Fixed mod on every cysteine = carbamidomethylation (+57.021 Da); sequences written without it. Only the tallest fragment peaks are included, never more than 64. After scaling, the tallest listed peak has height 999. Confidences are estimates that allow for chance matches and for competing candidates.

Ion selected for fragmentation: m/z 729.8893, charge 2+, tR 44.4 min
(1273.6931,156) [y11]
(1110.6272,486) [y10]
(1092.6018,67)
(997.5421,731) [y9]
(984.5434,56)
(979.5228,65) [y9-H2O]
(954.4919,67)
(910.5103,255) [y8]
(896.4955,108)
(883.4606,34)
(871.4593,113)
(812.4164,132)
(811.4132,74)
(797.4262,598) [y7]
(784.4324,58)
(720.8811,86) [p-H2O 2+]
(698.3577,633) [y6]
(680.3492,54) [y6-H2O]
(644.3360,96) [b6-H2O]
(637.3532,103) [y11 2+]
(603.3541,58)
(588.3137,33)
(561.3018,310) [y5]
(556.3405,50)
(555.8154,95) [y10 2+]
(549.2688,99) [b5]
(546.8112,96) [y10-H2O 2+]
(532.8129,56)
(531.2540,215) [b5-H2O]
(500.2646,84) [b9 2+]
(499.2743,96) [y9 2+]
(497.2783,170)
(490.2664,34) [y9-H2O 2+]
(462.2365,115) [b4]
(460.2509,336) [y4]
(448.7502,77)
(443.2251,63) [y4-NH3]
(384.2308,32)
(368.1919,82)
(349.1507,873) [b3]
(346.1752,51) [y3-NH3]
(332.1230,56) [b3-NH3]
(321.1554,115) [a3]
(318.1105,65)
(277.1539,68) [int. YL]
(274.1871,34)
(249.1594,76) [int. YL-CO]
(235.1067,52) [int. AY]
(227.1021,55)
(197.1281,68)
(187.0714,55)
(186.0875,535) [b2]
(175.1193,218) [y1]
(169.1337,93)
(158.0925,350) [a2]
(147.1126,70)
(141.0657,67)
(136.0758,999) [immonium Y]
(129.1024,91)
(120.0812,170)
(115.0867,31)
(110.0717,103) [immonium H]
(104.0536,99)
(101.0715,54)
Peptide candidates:
1. NAYLSIVHTPSTR - almost certain, 99%
Mods: none; Chemical formula: C64H103N19O20; Mass error: +0.9 ppm; Bond coverage: 9 of 12; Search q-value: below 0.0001; From protein: Acetyl-CoA hydrolase/transferase family protein (MXAN_2285, Q1DA17); Protein positions: 395-407; Organism: Myxococcus xanthus

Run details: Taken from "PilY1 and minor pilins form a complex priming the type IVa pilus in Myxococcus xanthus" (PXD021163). The sample under study is from Myxococcus xanthus DK 1622. Sample conditions: strain: DK1622 derivative. The protease here was trypsin. The measurements were made on Q Exactive.